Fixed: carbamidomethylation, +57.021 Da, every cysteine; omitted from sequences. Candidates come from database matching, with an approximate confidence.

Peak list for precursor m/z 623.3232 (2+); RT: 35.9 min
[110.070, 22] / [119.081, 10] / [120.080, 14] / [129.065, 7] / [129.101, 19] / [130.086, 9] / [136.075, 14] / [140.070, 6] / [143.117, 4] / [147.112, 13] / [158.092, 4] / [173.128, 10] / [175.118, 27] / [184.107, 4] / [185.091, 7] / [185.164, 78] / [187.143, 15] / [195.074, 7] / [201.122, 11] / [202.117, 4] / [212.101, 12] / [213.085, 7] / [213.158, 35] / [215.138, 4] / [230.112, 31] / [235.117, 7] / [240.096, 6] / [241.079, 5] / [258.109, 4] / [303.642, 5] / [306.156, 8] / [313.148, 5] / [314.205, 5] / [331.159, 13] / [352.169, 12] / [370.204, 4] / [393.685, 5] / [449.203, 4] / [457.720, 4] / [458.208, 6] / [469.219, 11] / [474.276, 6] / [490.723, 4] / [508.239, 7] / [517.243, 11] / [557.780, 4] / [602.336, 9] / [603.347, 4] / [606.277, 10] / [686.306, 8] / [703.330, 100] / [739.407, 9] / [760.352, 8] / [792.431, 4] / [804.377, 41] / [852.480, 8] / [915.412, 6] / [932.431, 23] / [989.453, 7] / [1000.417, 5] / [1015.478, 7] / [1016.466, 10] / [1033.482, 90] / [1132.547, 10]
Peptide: IVTQTPHYMR
Confidence: confident
Calculated mass: 1244.6336 Da
Intensity explained: 73%
Bonds covered: 9 of 9
Organism: Homo sapiens
Residues the ladder does not order: none
Fragment matches: 175.118: y1, 306.156: y2, 469.219: y3, 606.277: y4, 703.330: y5, 352.169: y5++, 804.377: y6, 932.431: y7, 1033.482: y8, 517.243: y8++, 1132.547: y9, 213.158: b2, 314.205: b3, 158.092: y1-NH3, 686.306: y5-NH3, 393.685: y6-H2O++, 915.412: y7-NH3, 457.720: y7-H2O++, 458.208: y7-NH3++, 1015.478: y8-H2O, 508.239: y8-H2O++, 185.164: a2, 173.128: internal VT-CO, 201.122: internal VT, 202.117: internal TQ-CO, 212.101: internal TQ-H2O, 230.112: internal TQ, 235.117: internal PH, 313.148: internal TQT-H2O, 331.159: internal TQT, 110.070: imm. H, 136.075: imm. Y

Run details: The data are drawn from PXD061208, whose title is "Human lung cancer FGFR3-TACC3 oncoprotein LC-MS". The material is from Homo sapiens. Proteolytic enzyme: trypsin. Instrument = Orbitrap Exploris 480; fragmentation = HCD.